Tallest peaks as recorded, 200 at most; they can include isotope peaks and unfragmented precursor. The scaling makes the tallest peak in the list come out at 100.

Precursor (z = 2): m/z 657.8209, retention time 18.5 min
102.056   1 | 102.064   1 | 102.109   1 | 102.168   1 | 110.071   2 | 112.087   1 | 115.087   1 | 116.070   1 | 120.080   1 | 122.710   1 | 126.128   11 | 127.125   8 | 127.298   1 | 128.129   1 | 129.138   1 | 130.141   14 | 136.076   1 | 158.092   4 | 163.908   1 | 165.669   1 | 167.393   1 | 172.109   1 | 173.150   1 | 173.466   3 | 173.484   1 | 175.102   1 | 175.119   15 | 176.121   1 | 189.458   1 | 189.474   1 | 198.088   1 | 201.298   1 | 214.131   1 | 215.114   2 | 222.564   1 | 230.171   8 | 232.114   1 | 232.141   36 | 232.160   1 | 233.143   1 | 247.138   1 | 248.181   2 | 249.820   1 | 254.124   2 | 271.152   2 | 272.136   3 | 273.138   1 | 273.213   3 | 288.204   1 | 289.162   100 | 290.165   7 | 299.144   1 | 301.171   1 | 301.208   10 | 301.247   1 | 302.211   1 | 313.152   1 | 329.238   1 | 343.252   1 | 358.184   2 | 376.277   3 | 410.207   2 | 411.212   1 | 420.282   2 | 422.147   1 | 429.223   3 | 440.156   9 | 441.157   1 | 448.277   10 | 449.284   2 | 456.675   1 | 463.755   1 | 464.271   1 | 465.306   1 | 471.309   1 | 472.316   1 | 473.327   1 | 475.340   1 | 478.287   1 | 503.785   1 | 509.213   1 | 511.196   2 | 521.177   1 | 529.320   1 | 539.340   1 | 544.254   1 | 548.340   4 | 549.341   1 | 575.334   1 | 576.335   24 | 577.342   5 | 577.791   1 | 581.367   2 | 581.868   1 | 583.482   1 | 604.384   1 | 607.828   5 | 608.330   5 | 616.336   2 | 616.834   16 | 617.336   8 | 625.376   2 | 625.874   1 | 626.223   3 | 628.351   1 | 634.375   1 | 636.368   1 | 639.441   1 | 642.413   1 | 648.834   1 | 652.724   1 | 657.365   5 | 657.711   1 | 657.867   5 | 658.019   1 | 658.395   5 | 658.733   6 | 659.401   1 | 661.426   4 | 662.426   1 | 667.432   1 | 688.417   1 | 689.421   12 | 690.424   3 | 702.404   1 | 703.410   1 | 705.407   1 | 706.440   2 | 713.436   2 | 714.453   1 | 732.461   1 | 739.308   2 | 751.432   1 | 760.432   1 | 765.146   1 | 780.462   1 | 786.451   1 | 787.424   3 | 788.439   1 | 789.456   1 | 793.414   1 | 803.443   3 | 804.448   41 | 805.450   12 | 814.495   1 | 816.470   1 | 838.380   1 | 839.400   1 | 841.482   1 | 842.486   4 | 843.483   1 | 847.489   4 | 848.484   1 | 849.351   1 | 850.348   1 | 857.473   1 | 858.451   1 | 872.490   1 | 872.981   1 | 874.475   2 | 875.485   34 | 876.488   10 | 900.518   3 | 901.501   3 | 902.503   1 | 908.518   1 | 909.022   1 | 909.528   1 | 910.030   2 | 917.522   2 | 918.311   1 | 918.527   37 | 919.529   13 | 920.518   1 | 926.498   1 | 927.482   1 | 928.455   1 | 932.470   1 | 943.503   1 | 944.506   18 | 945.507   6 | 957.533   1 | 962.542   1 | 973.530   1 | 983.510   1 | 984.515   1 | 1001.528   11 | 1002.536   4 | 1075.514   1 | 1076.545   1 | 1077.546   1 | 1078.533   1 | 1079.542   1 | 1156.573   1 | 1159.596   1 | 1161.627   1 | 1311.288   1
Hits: {"(+229.16)-AFQIDAC(+47.98)GGR": 0.90}
Modified residues: a TMT 6/10/11-plex tag on the N-terminus and trioxidation on C7 | Chemical formula: C51[13C]4H88N15[15N]O19S | Calculated mass: 1313.6237 Da | Matched intensity: 61% | Order taken from the database: none
Fragment annotation: 112.087 Imm-R-NH3, 120.080 Imm-F, 126.128 reporter, 127.125 reporter, 128.129 reporter, 129.138 reporter, 130.141 reporter, 158.092 y1-NH3, 175.119 y1, 176.121 y1 13C, 214.131 y2-H2O, 215.114 y2-NH3, 230.171 whole tag, 232.141 y2, 233.143 y2 13C, 271.152 y3-H2O, 272.136 y3-NH3, 273.138 y3-NH3 13C, 273.213 a1, 289.162 y3, 290.165 y3 13C, 301.208 b1, 302.211 b1 13C, 420.282 a2, 422.147 y4-H2O, 440.156 y4, 441.157 y4 13C, 448.277 b2, 449.284 b2 13C, 511.196 y5, 548.340 a3, 549.341 a3 13C, 576.335 b3, 577.342 b3 13C, 626.223 y6, 661.426 a4, 662.426 a4 13C, 689.421 b4, 690.424 b4 13C, 739.308 y7, 787.424 b5-NH3, 804.448 b5, 805.450 b5 13C, 847.489 a6, 849.351 y8-H2O, 850.348 y8-H2O 13C, 857.473 b6-H2O, 858.451 b6-NH3, 875.485 b6, 876.488 b6 13C

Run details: Species sampled: Chlamydomonas reinhardtii. Experimental condition: material: extracellular vesicles from culture medium. The digest was prepared with trypsin. Acquisition: HCD on Orbitrap Fusion.